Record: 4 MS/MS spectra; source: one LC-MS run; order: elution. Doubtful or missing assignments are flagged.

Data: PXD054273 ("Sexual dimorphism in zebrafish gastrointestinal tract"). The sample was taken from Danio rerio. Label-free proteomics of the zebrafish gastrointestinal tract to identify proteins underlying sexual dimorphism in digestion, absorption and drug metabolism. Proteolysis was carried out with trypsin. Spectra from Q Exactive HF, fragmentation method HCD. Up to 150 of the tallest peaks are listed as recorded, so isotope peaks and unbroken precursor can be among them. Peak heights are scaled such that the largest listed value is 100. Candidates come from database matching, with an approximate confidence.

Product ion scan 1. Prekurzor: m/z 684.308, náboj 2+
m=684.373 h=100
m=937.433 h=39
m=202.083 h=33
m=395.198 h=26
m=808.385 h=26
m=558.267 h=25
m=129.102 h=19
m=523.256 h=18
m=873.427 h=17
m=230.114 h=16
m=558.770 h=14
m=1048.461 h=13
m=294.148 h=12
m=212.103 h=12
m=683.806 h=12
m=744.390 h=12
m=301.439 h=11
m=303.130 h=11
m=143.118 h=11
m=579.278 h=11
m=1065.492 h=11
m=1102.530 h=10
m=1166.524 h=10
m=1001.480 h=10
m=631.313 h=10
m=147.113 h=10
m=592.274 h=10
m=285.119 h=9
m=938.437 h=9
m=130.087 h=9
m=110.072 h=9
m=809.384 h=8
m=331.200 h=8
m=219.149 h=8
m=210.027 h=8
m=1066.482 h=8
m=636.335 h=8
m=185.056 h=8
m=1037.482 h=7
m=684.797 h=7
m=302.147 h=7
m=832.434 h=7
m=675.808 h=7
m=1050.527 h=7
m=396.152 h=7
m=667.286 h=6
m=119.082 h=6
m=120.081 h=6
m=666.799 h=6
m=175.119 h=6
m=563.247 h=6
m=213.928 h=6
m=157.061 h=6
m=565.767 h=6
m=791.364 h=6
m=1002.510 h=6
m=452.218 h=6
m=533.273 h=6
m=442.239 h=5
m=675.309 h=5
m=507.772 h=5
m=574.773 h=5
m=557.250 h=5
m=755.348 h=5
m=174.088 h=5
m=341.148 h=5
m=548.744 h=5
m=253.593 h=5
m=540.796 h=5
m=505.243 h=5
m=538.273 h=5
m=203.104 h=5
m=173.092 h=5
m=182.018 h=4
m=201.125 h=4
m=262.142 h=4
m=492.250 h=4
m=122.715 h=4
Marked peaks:
mz,ion
937.433,y(7)
202.083,b(2)
395.198,y(3)
808.385,y(6)
129.102,y(1)-H2O
523.256,y(4)
873.427,y(7)-CH4SO
230.114,int. TQ
1048.461,y(8)-NH3
294.148,y(2)
212.103,int. TQ-H2O
744.390,y(6)-CH4SO
303.130,b(3)
1065.492,y(8)
1166.524,y(9)
147.113,y(1)
285.119,b(3)-H2O
938.437,y(7) isotope
130.087,y(1)-NH3
809.384,y(6) isotope
331.200,y(3)-CH4SO
636.335,y(5)
185.056,b(2)-NH3
675.808,precursor-H2O 2+ isotope
791.364,y(6)-NH3
675.309,precursor-H2O 2+
574.773,y(9)-H2O 2+
174.088,a(2)
505.243,y(4)-H2O
Rank 1: SNTQED[Carbamidomethyl]IQTM[Oxidation]K
Reliability: 70%
Other candidates: none

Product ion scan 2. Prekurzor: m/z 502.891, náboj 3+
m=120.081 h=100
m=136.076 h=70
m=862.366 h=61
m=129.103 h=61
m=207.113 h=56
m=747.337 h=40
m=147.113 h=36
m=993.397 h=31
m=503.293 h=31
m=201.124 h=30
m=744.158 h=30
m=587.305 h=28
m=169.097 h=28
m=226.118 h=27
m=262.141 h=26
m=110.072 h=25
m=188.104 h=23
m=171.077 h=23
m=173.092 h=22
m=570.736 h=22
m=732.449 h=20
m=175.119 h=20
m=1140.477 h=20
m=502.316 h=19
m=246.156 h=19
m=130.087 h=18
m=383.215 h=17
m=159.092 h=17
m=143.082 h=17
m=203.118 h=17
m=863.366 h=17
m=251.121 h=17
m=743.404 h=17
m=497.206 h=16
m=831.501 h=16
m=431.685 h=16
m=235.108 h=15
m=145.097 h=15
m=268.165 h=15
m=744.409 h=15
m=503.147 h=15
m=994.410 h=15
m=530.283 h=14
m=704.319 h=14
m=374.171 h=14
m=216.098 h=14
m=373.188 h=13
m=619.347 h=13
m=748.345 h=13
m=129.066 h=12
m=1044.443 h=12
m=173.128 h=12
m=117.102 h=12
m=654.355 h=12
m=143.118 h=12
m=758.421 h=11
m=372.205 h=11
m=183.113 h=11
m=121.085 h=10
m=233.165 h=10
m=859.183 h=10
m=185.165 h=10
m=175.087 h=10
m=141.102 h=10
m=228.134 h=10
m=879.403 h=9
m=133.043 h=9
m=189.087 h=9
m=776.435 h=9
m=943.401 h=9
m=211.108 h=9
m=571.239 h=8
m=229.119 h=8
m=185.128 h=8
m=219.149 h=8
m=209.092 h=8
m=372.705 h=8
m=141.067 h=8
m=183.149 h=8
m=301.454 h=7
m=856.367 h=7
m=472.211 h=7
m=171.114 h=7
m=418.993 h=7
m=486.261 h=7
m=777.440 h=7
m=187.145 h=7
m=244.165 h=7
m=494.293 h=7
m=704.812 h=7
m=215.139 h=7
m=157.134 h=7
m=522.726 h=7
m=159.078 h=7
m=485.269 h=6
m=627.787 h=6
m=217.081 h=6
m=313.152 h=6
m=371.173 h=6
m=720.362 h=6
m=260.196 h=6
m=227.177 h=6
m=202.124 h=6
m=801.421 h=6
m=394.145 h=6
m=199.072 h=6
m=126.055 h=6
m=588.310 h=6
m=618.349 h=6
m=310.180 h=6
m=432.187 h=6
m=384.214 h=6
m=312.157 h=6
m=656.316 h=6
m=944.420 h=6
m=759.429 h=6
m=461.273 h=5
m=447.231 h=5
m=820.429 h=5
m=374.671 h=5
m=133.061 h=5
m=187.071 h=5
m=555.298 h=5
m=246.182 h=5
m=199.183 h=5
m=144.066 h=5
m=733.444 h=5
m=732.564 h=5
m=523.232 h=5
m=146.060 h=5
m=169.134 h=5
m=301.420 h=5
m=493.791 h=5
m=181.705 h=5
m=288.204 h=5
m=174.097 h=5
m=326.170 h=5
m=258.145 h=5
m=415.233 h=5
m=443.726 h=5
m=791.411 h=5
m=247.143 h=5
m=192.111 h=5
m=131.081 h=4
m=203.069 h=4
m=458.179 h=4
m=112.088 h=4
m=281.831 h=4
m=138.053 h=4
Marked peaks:
mz,ion
120.081,imm(F)
136.076,imm(Y)
129.103,y(1)-H2O
207.113,a(2)
147.113,y(1)
110.072,imm(H)
130.087,y(1)-NH3
235.108,b(2)
1044.443,y(8)
121.085,imm(F) isotope
879.403,y(7)-CH4SO
943.401,y(7)
856.367,y(6)
522.726,y(8) 2+
371.173,y(5) 2+
310.180,y(2)
447.231,y(3)
523.232,y(8) 2+ isotope
Rank 1: AYEVTSDFM[Oxidation]HYK
Reliability: 90%
Other candidates: none
Share of listed intensity explained: 24%

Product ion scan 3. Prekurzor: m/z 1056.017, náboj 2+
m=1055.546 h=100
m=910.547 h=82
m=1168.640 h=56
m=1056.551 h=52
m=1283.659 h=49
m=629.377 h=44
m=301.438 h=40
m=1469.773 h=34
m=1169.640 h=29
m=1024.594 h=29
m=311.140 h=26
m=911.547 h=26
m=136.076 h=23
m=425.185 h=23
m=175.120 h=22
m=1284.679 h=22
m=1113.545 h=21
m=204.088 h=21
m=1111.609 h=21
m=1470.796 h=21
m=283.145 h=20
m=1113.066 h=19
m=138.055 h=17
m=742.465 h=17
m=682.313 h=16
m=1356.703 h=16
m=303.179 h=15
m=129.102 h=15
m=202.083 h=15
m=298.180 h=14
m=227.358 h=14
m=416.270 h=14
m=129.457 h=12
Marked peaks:
mz,ion
910.547,y(8)
1168.640,y(11)
1283.659,y(12)
629.377,y(5)
1469.773,y(14)
1169.640,y(11) isotope
1024.594,y(9)
311.140,b(2)
911.547,y(8) isotope
136.076,imm(Y)
425.185,b(3)
175.120,y(1)
1111.609,y(10)
283.145,a(2)
742.465,y(6)
303.179,y(2)
202.083,int. NS
416.270,y(3)
Rank 1: YFNSESVDGSNPALNVLQR as its M+1 isotope
Reliability: 99%
Other candidates: none
Share of listed intensity explained: 58%

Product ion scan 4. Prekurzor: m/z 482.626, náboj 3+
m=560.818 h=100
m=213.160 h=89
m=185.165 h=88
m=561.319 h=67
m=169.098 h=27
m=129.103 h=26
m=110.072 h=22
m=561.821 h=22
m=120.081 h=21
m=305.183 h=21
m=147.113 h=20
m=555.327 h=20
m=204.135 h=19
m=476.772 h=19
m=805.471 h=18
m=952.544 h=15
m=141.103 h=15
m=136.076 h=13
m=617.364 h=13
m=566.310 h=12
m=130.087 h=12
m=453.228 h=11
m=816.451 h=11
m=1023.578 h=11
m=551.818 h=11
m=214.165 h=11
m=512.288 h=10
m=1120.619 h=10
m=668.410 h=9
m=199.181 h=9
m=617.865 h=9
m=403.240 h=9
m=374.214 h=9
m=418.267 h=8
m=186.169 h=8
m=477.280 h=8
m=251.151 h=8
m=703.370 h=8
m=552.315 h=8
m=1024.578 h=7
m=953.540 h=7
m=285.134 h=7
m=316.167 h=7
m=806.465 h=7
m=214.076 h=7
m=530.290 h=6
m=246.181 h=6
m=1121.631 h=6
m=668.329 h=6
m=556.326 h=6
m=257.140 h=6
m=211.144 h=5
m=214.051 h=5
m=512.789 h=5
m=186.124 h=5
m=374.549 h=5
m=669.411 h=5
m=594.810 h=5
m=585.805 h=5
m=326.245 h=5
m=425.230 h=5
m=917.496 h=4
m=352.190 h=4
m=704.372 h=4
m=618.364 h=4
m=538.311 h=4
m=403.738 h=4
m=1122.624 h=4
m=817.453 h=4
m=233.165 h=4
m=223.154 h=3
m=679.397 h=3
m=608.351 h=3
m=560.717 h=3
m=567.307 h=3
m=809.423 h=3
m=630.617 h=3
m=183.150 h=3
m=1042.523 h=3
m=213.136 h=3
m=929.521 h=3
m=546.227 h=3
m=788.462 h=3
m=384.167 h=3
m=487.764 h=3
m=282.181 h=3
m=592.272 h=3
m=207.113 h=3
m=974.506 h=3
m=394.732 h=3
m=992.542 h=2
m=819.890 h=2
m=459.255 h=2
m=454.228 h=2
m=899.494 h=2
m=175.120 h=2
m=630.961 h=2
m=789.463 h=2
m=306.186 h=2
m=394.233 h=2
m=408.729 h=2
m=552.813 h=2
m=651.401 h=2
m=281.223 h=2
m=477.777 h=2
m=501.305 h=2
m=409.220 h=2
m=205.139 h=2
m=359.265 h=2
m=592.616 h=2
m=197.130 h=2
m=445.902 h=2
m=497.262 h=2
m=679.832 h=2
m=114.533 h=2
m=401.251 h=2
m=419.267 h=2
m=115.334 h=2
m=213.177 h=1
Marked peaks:
mz,ion
560.818,y(10) 2+
213.160,b(2)
185.165,a(2)
561.319,y(10) 2+ isotope
169.098,int. PA
129.103,y(1)-H2O
110.072,imm(H)
561.821,y(10) 2+ 2nd isotope
120.081,imm(F)
305.183,y(3)
147.113,y(1)
555.327,y(5)
204.135,y(2)
476.772,y(8) 2+
805.471,y(7)
952.544,y(8)
141.103,int. PA-CO
617.364,y(11) 2+
566.310,int. PAFHI
130.087,y(1)-NH3
453.228,int. PAFH
1023.578,y(9)
551.818,y(10)-H2O 2+
512.288,y(9) 2+
1120.619,y(10)
668.410,y(6)
617.865,y(11) 2+ isotope
403.240,y(7) 2+
374.214,y(10) 3+
418.267,y(4)
186.169,a(2) isotope
251.151,int. HI
703.370,int. PAFHIH
552.315,y(10)-H2O 2+ isotope
1024.578,y(9) isotope
953.540,y(8) isotope
285.134,int. FH
316.167,int. PAF
1121.631,y(10) isotope
556.326,y(5) isotope
257.140,int. FH-CO
211.144,int. IP
512.789,y(9) 2+ isotope
186.124,y(2)-H2O
374.549,y(10) 3+ isotope
669.411,y(6) isotope
326.245,b(3)
704.372,int. PAFHIH isotope
618.364,y(11) 2+ 2nd isotope
403.738,y(7) 2+ isotope
223.154,int. HI-CO
608.351,y(11)-H2O 2+
183.150,int. IP-CO
282.181,int. IPA
454.228,int. PAFH isotope
306.186,y(3) isotope
394.233,y(7)-H2O 2+
552.813,y(10)-H2O 2+ 2nd isotope
409.220,int. HLTG
205.139,y(2) isotope
419.267,y(4) isotope
Rank 1: VLIPAFHIHLTGK
Reliability: 99%
Other candidates: none
Share of listed intensity explained: 80%